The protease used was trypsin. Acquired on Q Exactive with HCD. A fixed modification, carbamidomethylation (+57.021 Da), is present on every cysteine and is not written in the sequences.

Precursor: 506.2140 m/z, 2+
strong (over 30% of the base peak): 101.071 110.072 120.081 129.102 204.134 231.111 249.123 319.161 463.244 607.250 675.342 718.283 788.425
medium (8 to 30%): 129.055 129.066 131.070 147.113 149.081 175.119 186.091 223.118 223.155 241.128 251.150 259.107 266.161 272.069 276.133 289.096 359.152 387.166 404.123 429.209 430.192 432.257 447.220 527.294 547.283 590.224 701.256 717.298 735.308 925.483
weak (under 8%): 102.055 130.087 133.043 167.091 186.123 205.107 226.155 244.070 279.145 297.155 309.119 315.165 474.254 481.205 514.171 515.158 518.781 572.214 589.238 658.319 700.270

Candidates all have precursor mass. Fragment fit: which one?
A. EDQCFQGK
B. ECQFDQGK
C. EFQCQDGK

C, sequence EFQCQDGK.

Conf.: very high, 99%
Fragment ions: 101.07 = Imm-Q, 102.06 = a(1), 120.08 = Imm-F, 129.10 = y(1)-H2O, 130.09 = y(1)-NH3, 133.04 = Imm-C(cam), 147.11 = y(1), 186.12 = y(2)-H2O, 204.13 = y(2), 249.12 = a(2), 259.11 = b(2)-H2O, 319.16 = y(3), 359.15 = y(6)-H2O++, 387.17 = b(3)-H2O, 404.12 = int. CQD, 429.21 = y(4)-H2O, 430.19 = y(4)-NH3, 447.22 = y(4), 589.24 = y(5)-H2O, 590.22 = y(5)-NH3, 607.25 = y(5), 717.30 = y(6)-H2O, 718.28 = y(6)-NH3, 735.31 = y(6)